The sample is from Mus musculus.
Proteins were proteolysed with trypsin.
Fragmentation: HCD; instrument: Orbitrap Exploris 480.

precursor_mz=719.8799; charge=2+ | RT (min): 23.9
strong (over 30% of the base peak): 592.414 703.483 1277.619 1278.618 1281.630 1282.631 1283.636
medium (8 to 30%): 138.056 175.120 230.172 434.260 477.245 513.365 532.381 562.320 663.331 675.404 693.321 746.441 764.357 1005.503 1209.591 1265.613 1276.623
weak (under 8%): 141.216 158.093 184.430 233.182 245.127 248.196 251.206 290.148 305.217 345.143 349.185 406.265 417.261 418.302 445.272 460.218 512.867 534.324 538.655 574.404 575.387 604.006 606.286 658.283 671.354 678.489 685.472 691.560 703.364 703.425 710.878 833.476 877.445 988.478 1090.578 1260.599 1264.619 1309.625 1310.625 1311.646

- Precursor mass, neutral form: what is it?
  Neutral mass: 1437.745 Da; formula: (m/z − 1.00728) × 2.

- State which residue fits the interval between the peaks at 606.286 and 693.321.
  Subtraction gives 87.035, which matches the residue mass of serine (S) (87.032).

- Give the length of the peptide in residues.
  Number of residues: 10.

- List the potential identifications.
  [TMTpro]-EQIASEQSSR [99%]

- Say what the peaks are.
  158.093 = y1-NH3, 175.120 = y1, 245.127 = y2-NH3, 305.217 = whole tag, 345.143 = SEQ internal, 349.185 = y3, 406.265 = a1, 434.260 = b1, 460.218 = y4-NH3, 477.245 = y4, 534.324 = a2, 562.320 = b2, 606.286 = y5, 675.404 = b3, 693.321 = y6, 710.878 = precursor-H2O²⁺, 746.441 = b4, 764.357 = y7, 833.476 = b5, 877.445 = y8, 988.478 = y9-NH3, 1005.503 = y9, 1090.578 = b7

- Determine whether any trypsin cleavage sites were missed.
  Zero.